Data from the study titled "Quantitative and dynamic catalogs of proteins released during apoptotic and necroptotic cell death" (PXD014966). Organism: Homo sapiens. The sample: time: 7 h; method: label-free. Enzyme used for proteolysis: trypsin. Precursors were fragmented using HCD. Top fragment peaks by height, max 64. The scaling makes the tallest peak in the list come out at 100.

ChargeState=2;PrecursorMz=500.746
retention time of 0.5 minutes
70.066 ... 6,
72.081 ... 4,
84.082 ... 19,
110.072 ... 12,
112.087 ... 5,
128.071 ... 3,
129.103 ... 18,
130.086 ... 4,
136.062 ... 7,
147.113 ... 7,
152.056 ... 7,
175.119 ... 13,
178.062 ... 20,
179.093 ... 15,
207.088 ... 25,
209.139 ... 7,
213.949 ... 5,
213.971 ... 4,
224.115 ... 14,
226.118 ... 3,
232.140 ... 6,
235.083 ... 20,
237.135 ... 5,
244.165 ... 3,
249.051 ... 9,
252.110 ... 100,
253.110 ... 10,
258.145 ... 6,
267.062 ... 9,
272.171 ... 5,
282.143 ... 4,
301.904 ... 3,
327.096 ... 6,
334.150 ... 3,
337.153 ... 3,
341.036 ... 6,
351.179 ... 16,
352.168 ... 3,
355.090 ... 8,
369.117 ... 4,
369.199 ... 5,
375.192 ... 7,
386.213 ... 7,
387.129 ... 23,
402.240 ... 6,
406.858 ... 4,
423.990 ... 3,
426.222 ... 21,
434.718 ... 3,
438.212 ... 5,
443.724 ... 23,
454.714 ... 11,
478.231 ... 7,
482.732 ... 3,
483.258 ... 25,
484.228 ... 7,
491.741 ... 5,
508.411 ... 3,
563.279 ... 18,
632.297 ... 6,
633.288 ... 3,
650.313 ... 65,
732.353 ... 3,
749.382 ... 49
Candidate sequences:
- (cam)-GHVSHGHGR, probability 0.80
- GH(cam)VSHGHGR, probability 0.05
Too few site-determining ions to place the modification firmly.
Protein: Large ribosomal subunit protein uL15 (RPL27A, P46776) | Neutral mass: 999.477 Da
Ion assignments (top candidate): {"imm. V": 72.081, "imm. H": 110.072, "imm. R-NH3": 112.087, "y1+": 175.119, "int HV-CO": 209.139, "a2+": 224.115, "y2+": 232.140, "int HV": 237.135, "b2+": 252.110, "y5++": 282.143, "b3+": 351.179, "y3-NH3+": 352.168, "y3+": 369.199, "y7++": 375.192, "y4+": 426.222, "y8-H2O++": 434.718, "b4+": 438.212, "y8++": 443.724, "precursor-H2O++": 491.741, "y5+": 563.279, "b6+": 632.297, "y6-NH3+": 633.288, "y6+": 650.313, "y7-NH3+": 732.353, "y7+": 749.382}